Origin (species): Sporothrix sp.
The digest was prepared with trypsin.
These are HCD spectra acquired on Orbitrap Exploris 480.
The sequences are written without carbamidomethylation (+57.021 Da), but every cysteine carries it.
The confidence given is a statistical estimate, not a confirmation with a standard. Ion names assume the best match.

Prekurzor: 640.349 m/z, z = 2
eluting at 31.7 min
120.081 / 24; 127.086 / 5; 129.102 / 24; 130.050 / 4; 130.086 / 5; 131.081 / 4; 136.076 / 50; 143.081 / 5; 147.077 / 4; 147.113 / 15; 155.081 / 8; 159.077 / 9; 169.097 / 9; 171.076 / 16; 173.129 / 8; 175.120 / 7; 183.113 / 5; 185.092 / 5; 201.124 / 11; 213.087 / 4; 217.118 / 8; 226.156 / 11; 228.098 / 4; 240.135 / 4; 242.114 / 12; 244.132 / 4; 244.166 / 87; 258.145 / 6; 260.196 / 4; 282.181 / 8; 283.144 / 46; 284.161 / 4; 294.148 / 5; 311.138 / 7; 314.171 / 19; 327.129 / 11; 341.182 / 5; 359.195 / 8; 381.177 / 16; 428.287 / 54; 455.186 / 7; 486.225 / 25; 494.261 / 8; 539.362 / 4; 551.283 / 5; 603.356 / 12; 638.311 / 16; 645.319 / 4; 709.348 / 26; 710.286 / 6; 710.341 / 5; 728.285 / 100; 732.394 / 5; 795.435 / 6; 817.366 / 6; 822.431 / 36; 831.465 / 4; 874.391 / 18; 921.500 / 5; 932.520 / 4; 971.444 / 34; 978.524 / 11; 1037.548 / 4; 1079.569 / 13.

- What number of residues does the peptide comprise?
  Residue count: 13.

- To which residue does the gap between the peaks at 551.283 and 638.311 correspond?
  Peak-to-peak difference 87.028; matches serine (S), residue mass 87.032.

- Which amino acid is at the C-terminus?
  Arginine, R.

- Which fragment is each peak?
  173.129 (a2); 175.120 (y1); 183.113 (b2-H2O); 201.124 (b2); 284.161 (b3-H2O); 341.182 (b4-H2O); 359.195 (b4); 551.283 (y5); 638.311 (y6); 709.348 (y7); 822.431 (y8); 921.500 (y9); 978.524 (y10); 1079.569 (y11)

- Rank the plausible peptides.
  VTTGVLASTSTSR (99%)

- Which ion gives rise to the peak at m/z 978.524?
  m/z 978.524: y10, the last 10 residues (GVLASTSTSR), charge 1+.